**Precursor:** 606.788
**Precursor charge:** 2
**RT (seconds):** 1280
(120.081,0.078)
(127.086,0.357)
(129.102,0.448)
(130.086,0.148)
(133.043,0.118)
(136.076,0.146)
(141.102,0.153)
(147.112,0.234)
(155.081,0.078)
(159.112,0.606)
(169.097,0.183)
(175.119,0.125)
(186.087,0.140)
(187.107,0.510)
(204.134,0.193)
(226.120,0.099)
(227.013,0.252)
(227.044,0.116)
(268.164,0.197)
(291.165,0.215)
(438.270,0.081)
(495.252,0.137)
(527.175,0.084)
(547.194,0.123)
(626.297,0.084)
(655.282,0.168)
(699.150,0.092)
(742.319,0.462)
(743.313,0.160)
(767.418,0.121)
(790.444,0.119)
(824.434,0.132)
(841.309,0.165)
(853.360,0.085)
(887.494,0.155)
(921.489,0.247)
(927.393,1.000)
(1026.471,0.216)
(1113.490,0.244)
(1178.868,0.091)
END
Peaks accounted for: F immonium 120.081, y(1)-H2O 129.102, y(1)-NH3 130.086, C(cam) immonium 133.043, y(1) 147.112, a(2) 159.112, b(2)-H2O 169.097, internal-GQ 186.087, b(2) 187.107, y(2) 204.134, b(3)-H2O 268.164, y(3) 291.165, y(5) 495.252, y(6) 655.282, y(7) 742.319, y(8)-NH3 853.360, y(9) 927.393, y(10) 1026.471, y(11) 1113.490
Suggested sequence: VSVGQSC[Carbamidomethyl]GFSGK (0.99)
Modifications: carbamidomethylation on C7 | Monoisotopic mass: 1211.5605 Da | Intensity explained: 64% | Bonds covered: 9 of 11 | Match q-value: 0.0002 | Taxon: Homo sapiens | Neutral mass: 1211.561 Da | Residues the ladder does not order: G4-Q5, G8-F9

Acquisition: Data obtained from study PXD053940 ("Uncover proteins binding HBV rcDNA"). Species: Homo sapiens. Host proteins taking part in repair of hepatitis B virus relaxed circular DNA into cccDNA were sought with an in vitro repair system. Streptavidin beads carrying biotinylated HBV rcDNA, or beads without rcDNA as control, were incubated with HepG2-NTCP-K7 cell extract, and the bound proteins were identified by mass spectrometry. Sample details: strain: HepG2-NTCP-K7; material: cell extract; time: 5 min; extract: streptavidin bead pull-down, urea elution. Proteins were subjected to digestion with trypsin. Run on Orbitrap Exploris 480, fragmented with HCD.